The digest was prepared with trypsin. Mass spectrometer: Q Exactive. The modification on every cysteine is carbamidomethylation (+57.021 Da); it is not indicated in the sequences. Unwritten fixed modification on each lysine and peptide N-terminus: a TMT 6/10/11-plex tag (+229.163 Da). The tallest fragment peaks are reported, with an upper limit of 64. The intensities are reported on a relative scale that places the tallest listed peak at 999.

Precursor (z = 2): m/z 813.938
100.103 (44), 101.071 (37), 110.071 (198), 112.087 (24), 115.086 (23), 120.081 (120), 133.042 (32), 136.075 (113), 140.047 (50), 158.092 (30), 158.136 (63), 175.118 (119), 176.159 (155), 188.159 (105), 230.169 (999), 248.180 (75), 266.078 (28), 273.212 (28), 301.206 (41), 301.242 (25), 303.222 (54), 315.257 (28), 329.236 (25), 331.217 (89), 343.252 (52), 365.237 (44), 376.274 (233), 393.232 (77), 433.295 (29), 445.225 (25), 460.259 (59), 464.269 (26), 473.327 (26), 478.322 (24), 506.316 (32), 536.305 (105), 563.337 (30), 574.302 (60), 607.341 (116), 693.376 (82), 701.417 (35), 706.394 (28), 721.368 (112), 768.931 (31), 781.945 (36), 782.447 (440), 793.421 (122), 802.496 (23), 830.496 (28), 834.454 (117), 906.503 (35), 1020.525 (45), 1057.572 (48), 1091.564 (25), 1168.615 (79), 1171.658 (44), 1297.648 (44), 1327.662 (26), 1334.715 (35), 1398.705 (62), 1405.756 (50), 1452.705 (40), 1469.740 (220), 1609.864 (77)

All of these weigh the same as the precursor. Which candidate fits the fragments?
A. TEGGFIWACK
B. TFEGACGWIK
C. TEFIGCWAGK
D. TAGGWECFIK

Answer: A
Looking at matched b and y ions, we get 12 for A, 2 for B, 4 for C and 3 for D.

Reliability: very high
Peaks accounted for: 120.08 [immonium F], 133.04 [immonium C(cam)], 230.17 [whole tag], 303.22 [a1+], 331.22 [b1+], 376.27 [y1+], 460.26 [b2+], 536.31 [y2+], 574.30 [b4+], 607.34 [y3+], 693.38 [a5+], 721.37 [b5+], 793.42 [y4+], 834.45 [b6+], 906.50 [y5+], 1020.53 [b7+], 1091.56 [b8+]